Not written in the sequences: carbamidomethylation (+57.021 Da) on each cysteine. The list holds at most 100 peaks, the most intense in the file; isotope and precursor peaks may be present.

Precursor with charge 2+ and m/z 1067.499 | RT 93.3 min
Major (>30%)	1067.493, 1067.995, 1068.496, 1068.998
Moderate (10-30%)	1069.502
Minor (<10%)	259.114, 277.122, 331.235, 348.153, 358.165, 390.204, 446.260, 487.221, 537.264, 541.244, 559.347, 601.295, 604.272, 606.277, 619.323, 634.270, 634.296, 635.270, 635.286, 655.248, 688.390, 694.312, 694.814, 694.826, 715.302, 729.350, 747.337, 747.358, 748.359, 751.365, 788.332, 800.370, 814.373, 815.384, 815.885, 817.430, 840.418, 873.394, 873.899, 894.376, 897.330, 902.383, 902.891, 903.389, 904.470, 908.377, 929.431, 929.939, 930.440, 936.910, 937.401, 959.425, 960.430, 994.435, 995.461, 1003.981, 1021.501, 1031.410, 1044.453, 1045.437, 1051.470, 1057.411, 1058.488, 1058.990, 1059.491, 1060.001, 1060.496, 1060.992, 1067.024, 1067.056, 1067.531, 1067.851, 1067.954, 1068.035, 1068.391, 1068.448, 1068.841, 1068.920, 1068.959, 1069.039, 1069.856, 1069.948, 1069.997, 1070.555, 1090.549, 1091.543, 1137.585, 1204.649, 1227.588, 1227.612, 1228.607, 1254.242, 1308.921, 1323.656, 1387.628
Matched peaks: 331.235 (y3 +LAK), 446.260 (y4 +D), 559.347 (y5 +L), 688.390 (y6 +E), 817.430 (y7 +E), 904.470 (y8 +S), 1090.549 (y9 +W), 1227.612 (y10 +H), 1387.628 (y11 +C), 694.312 (y11 2+), 815.384 (y13 2+ +EL), 929.431 (y15 2+ +LD), 277.122 (b2 +EF), 390.204 (b3 +L), 634.270 (b5 +DE), 747.358 (b6 +L), 1044.453 (b8 +CH), 788.332 (b12 2+), 902.383 (b14 2+ +LD), 994.435 (b16 2+ +LA), 537.264 (y9-NH3 2+), 487.221 (b4-H2O), 729.350 (b6-H2O), 606.277 (a5), 1058.488 (parent-H2O 2+), 1067.493 (parent 2+), 358.165 (LDE internal), 694.814 (y11 2+ M+1), 815.885 (y13 2+ M+1), 902.891 (b14 2+ M+1), 903.389 (b14 2+ M+2), 929.939 (y15 2+ M+1), 930.440 (y15 2+ M+2), 1058.990 (parent-H2O 2+ M+1), 1059.491 (parent-H2O 2+ M+2), 1060.001 (parent-H2O 2+ M+3), 1091.543 (y9 M+1)
First choice: EFLDELCHWSEELDLAK (99%)
Modifications: only the fixed ones | Molecular formula: C95H140N22O32S | Monoisotopic mass: 2132.9725 Da | Backbone bonds with an ion: 14 of 16 | Precursor neutral mass: 2132.983 Da | Residues the ladder does not order: E1-F2, L15-A16

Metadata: Material from Adineta vaga was analysed. Recorded for this sample: material: whole animal soluble protein extract. Protein cleavage by trypsin. Measured on timsTOF Pro.